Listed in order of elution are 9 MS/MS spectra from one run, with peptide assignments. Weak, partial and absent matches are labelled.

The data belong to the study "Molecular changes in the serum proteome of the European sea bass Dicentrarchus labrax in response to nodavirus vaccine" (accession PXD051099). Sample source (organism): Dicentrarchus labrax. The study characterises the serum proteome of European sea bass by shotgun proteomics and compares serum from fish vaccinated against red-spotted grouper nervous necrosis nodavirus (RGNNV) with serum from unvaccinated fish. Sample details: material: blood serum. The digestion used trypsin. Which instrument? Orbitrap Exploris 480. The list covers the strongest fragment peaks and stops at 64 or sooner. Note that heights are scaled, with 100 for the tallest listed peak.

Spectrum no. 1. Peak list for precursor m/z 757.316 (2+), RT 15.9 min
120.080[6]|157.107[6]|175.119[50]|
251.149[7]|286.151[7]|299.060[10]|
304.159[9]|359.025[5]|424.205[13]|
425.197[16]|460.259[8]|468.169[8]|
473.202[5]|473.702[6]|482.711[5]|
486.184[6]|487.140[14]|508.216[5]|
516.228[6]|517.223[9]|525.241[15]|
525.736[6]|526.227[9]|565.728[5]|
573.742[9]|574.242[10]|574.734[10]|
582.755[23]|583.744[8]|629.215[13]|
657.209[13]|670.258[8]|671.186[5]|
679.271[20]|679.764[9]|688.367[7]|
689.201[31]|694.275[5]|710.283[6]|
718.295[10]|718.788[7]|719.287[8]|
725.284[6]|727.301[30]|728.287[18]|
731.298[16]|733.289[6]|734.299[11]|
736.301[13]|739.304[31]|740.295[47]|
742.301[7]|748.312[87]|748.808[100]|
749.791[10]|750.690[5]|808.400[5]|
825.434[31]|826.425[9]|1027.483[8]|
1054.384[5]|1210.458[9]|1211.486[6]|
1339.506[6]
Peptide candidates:
1. FSDDSDHVERER and a sodium ion in place of a proton (+21.982 Da), position not fixed by the fragments	high
Fragment ions: imm F 120.080; y1-H2O 157.107; y1 175.119; y2-H2O 286.151; y2 304.159; y3 460.259; b4 487.140; b11^2 670.258; b6-H2O 671.186; y5 688.367; b6 689.201; prec-H2O^2 748.312; prec-NH3^2 748.808; y6-NH3 808.400; y6 825.434; y8 1027.483; b10 1210.458; b11 1339.506

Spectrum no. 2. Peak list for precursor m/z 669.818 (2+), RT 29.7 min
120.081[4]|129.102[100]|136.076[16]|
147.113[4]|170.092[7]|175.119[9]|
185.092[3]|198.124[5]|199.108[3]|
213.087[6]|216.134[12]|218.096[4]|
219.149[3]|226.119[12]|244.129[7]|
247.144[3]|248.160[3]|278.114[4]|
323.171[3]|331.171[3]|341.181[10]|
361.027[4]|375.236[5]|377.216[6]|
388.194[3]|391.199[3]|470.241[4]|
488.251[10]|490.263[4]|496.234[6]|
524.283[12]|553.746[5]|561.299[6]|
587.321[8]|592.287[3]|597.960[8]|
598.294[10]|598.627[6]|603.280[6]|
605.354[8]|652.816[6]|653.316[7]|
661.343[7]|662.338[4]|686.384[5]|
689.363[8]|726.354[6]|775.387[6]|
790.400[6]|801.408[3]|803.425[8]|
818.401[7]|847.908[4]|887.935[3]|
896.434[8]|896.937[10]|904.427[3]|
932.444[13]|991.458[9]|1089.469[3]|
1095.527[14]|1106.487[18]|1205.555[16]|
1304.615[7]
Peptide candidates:
1. GSVYNQ(deam)QADSIR	high
Fragment ions: imm Y 136.076; y1 175.119; a3 216.134; b3-H2O 226.119; b3 244.129; y3 375.236; y4 490.263; y5 561.299; y6 689.363; y7 818.401; y8 932.444

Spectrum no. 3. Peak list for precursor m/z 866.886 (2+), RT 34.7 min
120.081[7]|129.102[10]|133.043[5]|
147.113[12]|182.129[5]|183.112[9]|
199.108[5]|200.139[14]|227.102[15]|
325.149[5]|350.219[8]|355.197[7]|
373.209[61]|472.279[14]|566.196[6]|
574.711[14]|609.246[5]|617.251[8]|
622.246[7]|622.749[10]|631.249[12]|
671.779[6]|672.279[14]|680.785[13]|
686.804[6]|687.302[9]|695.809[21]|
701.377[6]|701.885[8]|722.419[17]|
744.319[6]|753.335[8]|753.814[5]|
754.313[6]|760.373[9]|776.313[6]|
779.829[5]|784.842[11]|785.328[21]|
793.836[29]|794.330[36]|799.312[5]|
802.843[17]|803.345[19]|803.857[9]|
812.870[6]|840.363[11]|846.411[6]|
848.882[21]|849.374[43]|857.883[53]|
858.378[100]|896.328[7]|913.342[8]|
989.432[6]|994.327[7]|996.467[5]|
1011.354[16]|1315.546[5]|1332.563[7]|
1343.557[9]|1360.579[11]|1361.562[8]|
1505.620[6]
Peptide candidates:
1. QVDC(cam)QLNDHIVPEK, carrying a calcium ion in place of two protons (+37.947 Da) at an undetermined site	high
Fragment ions: y1-H2O 129.102; imm C(cam) 133.043; y1 147.113; internal-PE-CO 199.108; a2 200.139; internal-PE 227.102; b3-H2O 325.149; internal-HIV 350.219; y3-H2O 355.197; y3 373.209; y4 472.279; b9-NH3^2 566.196; b9^2 574.711; b10-H2O^2 622.246; b10-NH3^2 622.749; b5 631.249; b11-H2O^2 671.779; b11-NH3^2 672.279; b11^2 680.785; y11-H2O^2 686.804; y11-NH3^2 687.302; y11^2 695.809; y6 722.419; y12-H2O^2 744.319; y12^2 753.335; b13-H2O^2 784.842; b13-NH3^2 785.328; b13^2 793.836; y13-NH3^2 794.330; y13^2 802.843; y13^2+i 803.345; b7-H2O 840.363; prec-H2O^2 857.883; b7 858.378; y8 989.432; b8-NH3 994.327; b8 1011.354; a11 1332.563; b11-NH3 1343.557; b11 1360.579; y12 1505.620

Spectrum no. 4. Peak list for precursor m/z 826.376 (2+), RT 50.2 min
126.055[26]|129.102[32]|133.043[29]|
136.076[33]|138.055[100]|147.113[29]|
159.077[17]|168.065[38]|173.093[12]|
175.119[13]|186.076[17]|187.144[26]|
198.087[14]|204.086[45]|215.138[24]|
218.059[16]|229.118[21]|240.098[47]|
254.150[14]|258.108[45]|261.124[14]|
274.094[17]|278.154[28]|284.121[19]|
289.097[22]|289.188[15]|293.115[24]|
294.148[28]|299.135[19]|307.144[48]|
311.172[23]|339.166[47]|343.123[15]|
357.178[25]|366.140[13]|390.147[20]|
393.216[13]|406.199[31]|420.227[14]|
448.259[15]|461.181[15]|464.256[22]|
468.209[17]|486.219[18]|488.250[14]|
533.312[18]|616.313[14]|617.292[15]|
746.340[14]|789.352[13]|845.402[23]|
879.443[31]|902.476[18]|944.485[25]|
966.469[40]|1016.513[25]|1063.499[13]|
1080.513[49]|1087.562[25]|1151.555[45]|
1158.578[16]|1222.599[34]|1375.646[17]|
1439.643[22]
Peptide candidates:
1. EQVEPYVQQASDSAT	moderate
Fragment ions: imm Y 136.076; y2-H2O 173.093; b2-H2O 240.098; b2 258.108; b3-H2O 339.166; b3 357.178; b4-H2O 468.209; b4 486.219; b6 746.340; b7 845.402

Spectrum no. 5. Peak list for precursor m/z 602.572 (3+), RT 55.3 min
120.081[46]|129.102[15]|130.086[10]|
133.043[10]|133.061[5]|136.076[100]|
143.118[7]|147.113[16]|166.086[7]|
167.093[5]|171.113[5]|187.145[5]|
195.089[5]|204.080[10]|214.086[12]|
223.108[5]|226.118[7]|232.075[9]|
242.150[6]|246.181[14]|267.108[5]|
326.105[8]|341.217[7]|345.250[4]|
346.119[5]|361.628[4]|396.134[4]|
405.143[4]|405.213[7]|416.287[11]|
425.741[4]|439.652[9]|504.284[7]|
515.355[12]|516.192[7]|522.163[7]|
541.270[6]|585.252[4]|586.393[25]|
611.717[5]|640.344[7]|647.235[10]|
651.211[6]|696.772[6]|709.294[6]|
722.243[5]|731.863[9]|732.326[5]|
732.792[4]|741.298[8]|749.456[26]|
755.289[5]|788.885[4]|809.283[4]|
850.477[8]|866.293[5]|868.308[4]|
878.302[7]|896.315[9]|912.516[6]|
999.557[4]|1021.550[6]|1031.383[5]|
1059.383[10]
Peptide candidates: none found

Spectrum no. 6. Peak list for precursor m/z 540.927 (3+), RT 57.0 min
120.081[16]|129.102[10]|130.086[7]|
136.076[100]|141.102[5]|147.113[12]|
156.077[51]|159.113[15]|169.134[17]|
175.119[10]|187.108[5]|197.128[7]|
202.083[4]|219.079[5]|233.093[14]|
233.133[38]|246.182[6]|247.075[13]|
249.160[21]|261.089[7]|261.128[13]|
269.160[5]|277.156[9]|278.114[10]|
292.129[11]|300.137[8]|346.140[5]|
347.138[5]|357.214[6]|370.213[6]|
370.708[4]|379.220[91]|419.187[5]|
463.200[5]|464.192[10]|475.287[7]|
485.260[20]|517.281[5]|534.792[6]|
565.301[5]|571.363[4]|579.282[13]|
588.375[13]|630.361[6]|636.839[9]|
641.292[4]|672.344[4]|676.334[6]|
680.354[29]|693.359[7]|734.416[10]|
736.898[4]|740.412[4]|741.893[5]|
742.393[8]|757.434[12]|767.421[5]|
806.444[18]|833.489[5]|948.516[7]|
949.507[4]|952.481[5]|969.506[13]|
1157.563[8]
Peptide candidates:
1. YNSVSDSTHLFTLH	very high
Fragment ions: imm F 120.081; imm Y 136.076; y1 156.077; b2-NH3 261.089; y2 269.160; b2 278.114; b3-H2O 347.138; y3 370.213; y4 517.281; y10^2 579.282; y5 630.361; y12^2 672.344; y6 767.421; y10 1157.563

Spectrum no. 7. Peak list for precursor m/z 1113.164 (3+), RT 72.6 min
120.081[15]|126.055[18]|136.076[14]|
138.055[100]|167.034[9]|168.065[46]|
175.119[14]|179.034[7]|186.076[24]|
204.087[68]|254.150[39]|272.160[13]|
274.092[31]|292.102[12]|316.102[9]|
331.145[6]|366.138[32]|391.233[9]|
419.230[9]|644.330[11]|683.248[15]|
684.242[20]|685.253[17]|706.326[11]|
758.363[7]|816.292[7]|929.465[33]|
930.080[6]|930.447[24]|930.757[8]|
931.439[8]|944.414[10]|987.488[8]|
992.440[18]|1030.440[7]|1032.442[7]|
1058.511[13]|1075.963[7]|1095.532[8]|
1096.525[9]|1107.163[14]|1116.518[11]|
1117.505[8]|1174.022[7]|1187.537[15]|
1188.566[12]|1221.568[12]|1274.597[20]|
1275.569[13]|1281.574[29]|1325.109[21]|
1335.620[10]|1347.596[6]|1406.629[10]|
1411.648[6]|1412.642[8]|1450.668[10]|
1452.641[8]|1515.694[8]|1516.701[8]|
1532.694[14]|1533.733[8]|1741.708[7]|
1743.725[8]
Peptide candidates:
1. YSAIDGNRDPVFDAGSC(cam)THSAEQTNPWWR	high
Fragment ions: imm F 120.081; imm Y 136.076; y1 175.119; internal-SAI-H2O 254.150; internal-SAI 272.160; y4 644.330; y11^2 706.326; y5 758.363; y16^2 944.414; y7 987.488; b9 992.440; b19^2 1032.442; b20^2 1075.963; prec-H2O^3 1107.163; y8 1116.518; y9 1187.537; b11 1188.566; y10 1274.597; b24-H2O^2 1281.574; b12 1335.620; b25^2 1347.596; y11 1411.648; y11+i 1412.642; b13 1450.668

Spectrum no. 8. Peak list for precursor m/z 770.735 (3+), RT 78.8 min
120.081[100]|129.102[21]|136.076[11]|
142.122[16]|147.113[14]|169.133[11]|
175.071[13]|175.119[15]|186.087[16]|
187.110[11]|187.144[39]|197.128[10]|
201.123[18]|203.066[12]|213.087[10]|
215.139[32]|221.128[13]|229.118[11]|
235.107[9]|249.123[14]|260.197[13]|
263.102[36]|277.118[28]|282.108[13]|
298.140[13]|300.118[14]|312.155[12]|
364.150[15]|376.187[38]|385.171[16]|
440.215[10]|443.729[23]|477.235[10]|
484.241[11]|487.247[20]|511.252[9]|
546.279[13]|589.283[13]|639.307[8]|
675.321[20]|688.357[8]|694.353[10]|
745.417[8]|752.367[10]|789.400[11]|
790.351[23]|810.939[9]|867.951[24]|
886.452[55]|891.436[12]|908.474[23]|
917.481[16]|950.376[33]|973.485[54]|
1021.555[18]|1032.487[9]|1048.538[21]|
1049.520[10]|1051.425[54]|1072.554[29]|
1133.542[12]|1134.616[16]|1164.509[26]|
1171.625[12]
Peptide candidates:
1. LTFDVNQDN(deam)KLLYQEEVLK	low
2. LTFDVNQ(deam)DNKLLYQEEVLK	very low
3. LTFDVN(deam)QDNKLLYQEEVLK	very low
The peaks do not settle the modification site.
Fragment ions (first sequence): imm F 120.081; y1-H2O 129.102; imm Y 136.076; y1 147.113; a2 187.144; b2-H2O 197.128; b2 215.139; y2 260.197; internal-TFD 364.150; b4 477.235; y6 745.417; y13^2 810.939; y14^2 867.951; y7-NH3 891.436; y7 908.474; y15^2 917.481; y8 1021.555; y17^2 1048.538

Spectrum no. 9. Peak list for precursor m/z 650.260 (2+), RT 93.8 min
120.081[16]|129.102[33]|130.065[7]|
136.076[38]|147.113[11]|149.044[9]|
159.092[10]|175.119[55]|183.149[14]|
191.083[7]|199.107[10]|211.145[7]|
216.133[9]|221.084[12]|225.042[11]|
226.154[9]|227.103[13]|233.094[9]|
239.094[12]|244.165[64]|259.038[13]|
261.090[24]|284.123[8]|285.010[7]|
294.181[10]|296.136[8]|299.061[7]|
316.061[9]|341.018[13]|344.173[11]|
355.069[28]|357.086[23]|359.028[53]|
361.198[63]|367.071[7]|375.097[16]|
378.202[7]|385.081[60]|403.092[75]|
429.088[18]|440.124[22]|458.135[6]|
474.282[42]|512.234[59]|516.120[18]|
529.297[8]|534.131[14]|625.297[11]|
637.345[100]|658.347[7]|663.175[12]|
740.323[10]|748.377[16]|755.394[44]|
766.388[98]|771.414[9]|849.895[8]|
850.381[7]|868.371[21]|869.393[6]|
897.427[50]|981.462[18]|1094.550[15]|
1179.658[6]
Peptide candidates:
1. C(pyrocam)DGSMEYLWR	moderate
Fragment ions: imm Y 136.076; imm W 159.092; y1 175.119; internal-ME-CO 233.094; b2 259.038; internal-ME 261.090; b3 316.061; y2-NH3 344.173; y2 361.198; a4 375.097; b4-H2O 385.081; b4 403.092; y3 474.282; y8-H2O^2 512.234; b5-H2O 516.120; b5 534.131; y4 637.345; b6 663.175; y5-H2O 748.377; y5 766.388; y6 897.427